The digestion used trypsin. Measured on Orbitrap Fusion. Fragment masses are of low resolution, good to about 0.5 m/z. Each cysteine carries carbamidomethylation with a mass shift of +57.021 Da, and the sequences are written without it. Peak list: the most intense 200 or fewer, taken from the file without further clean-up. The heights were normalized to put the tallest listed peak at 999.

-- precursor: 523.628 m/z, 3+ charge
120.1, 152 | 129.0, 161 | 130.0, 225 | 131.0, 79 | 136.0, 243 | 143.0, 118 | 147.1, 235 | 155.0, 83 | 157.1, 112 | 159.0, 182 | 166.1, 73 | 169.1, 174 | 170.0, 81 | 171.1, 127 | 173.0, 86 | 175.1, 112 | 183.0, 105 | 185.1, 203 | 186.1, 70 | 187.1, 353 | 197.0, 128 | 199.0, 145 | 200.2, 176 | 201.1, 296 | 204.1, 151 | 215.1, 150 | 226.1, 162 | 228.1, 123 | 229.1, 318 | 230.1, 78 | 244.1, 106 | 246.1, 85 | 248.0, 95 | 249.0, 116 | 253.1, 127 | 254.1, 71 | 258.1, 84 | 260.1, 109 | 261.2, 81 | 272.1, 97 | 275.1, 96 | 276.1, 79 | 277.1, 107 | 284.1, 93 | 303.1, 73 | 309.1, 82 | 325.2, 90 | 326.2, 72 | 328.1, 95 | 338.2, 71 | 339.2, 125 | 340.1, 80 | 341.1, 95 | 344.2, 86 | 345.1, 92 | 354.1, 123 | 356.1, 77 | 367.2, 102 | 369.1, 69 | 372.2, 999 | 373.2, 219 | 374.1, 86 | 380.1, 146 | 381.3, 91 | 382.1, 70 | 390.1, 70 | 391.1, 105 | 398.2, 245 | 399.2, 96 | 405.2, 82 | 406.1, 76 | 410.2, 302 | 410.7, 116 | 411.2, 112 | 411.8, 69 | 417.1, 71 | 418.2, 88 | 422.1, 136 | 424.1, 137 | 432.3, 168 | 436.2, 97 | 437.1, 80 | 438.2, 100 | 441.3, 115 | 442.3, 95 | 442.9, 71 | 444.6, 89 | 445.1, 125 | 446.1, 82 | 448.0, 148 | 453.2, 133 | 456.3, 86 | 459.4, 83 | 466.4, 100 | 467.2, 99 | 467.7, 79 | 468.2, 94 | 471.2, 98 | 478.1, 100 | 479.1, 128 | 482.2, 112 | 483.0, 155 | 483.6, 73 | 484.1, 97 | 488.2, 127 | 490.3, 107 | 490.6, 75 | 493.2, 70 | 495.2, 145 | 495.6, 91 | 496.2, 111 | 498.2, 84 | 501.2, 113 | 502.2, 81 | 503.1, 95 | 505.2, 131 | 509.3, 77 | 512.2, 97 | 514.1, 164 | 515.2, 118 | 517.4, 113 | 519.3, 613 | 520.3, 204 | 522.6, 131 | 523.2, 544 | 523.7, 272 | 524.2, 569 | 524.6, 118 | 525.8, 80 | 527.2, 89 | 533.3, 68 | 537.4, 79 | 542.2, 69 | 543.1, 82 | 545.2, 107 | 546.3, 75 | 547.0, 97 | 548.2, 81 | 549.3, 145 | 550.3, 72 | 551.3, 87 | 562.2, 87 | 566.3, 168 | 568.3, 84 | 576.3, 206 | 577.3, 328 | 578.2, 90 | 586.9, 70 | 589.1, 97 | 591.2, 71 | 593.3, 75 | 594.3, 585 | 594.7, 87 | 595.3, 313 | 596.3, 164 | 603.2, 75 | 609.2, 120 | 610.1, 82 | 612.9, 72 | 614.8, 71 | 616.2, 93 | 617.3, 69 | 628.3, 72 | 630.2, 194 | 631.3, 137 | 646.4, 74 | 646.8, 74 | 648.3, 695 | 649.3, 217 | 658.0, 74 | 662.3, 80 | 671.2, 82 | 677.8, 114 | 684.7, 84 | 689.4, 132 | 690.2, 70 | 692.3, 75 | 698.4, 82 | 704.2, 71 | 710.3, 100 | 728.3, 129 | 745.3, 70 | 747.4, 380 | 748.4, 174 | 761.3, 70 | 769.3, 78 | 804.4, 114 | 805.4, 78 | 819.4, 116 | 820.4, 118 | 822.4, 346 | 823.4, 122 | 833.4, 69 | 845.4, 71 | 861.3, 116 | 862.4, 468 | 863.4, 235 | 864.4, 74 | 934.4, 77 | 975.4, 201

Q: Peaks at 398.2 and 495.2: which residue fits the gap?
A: Difference 97.0, in line with proline (P) (residue mass 97.1).

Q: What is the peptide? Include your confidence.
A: QVIGPVLDVEFPAGK [high, 99%]

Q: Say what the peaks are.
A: imm F at 120.1 | y1 at 147.1 | y2 at 204.1 | b2 at 228.1 | y3 at 275.1 | b3 at 341.1 | b7 2+ or y4-H2O at 354.1 | y4 at 372.2 | y4 isotope at 373.2 | b4 at 398.2 | y9 2+ at 488.2 | b5 at 495.2 | y5 at 519.3 | y5 isotope at 520.3 | b6-H2O at 576.3 | b6-NH3 or y11-H2O 2+ at 577.3 | b6 at 594.3 | y12 2+ at 614.8 | y6 at 648.3 | y6 isotope at 649.3 | y7 at 747.4 | y7 isotope at 748.4 | b8 at 822.4 | b8 isotope at 823.4 | y8 at 862.4 | y8 isotope at 863.4 | y9 at 975.4

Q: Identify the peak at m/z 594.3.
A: At m/z 594.3 the ion is b6, which denotes the first 6 residues (QVIGPV), charge 1+.

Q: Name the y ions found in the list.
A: y1, y2, y3, y4, y5, y6, y7, y8, y9 and y12.

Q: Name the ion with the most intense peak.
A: The signal at m/z 372.2 corresponds to y4, namely the last 4 residues (PAGK), charge 1+.